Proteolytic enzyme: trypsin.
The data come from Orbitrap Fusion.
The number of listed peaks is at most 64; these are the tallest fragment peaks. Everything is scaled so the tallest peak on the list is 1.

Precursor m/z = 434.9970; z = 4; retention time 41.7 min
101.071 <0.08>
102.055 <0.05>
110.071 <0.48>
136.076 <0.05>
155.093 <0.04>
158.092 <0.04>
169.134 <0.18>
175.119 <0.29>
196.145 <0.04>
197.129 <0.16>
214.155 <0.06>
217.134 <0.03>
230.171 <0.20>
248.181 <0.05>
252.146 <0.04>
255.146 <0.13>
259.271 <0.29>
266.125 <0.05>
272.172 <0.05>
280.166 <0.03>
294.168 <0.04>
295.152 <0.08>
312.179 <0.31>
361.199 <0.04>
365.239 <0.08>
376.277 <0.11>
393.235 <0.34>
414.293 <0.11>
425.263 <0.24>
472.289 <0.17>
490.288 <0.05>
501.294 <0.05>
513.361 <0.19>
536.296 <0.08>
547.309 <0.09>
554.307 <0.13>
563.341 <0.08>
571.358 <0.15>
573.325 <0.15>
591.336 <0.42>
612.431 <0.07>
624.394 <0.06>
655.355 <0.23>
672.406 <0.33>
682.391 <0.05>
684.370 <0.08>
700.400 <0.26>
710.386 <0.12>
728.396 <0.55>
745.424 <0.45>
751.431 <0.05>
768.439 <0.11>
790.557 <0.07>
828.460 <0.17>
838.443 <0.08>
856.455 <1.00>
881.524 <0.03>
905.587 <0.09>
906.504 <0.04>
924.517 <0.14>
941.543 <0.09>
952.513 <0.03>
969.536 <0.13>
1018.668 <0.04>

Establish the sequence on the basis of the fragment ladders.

Precursor m/z 434.9970 at 4+ works out to 1735.959 Da neutral mass.

Series: y; read from: C-terminus; start: water plus a proton (19.018):
y1 175.119: +156.101 = R
y2 312.179: +137.060 = H
y3 425.263: +113.084 = L/I
y4 554.307: +129.044 = E
y5 655.355: +101.048 = T
y6 768.439: +113.084 = L/I
y7 881.524: +113.085 = L/I
Last y -> MH+ (whole peptide): 855.44 = a gap, not read here

b series, read from the N-terminus, beginning at a proton (1.007):
b1 393.235: +392.228 = Y with the terminal +229.16
b2 490.288: +97.053 = P
b3 591.336: +101.048 = T
b4 728.396: +137.060 = H
b5 856.455: +128.059 = Q
b6 969.536: +113.081 = L/I

For the matched peptide, (+229.16)-YPTHQIITELHR, the calculated mass is 1735.957 Da. Caveat: nothing in these steps tells L from I.

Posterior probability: 99%
Annotated peaks: 101.071 Imm-Q; 102.055 Imm-E; 110.071 Imm-H; 136.076 Imm-Y; 158.092 y1-NH3; 175.119 y1; 230.171 intact tag; 266.125 internal HQ; 294.168 y2-H2O; 295.152 y2-NH3; 312.179 y2; 365.239 a1; 393.235 b1; 425.263 y3; 490.288 b2; 536.296 y4-H2O; 554.307 y4; 563.341 a3; 573.325 b3-H2O; 591.336 b3; 655.355 y5; 700.400 a4; 710.386 b4-H2O; 728.396 b4; 768.439 y6; 828.460 a5; 838.443 b5-H2O; 856.455 b5; 881.524 y7; 941.543 a6; 952.513 b6-NH3; 969.536 b6